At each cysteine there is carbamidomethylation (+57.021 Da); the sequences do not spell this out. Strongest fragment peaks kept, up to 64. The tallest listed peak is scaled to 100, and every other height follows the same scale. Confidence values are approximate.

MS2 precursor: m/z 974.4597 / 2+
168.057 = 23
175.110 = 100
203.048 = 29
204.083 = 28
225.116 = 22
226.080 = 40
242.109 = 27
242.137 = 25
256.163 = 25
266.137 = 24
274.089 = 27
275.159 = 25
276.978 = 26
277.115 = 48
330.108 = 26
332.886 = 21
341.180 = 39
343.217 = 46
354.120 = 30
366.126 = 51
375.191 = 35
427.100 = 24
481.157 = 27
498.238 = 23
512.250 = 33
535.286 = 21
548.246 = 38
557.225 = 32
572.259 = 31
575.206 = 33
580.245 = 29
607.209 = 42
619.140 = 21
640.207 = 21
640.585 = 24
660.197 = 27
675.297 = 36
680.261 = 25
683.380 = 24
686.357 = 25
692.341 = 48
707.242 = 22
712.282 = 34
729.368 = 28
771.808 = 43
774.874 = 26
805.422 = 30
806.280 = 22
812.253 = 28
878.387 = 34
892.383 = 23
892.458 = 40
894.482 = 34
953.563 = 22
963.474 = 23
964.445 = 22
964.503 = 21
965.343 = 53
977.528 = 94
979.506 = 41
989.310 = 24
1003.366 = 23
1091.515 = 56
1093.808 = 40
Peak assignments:
225.116: b2-17
375.191: y3
675.297: y6-17
692.341: y6
805.422: y7
892.458: y8
963.474: y9
1091.515: y10
Interpretation: LQDNADSIQASLGPYAER (confidence 0.90)
Chemical formula: C82H130N24O31
Calculated monoisotopic mass: 1946.9334 Da
Mass error: -14.6 ppm
Bond coverage: 6 of 17
Residues whose order the peaks leave open: L1-I8, G13-Y15, A16-R18

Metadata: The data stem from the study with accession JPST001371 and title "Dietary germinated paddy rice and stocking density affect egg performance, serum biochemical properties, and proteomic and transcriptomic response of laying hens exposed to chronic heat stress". In terms of species, the sample is from Gallus gallus. Sample conditions: strain: Hy-line Brown; material: serum; heat stress: chronic cyclic 27-35 °C; method: nanoLC-MS/MS Q-TOF positive mode. Proteolytic enzyme: trypsin.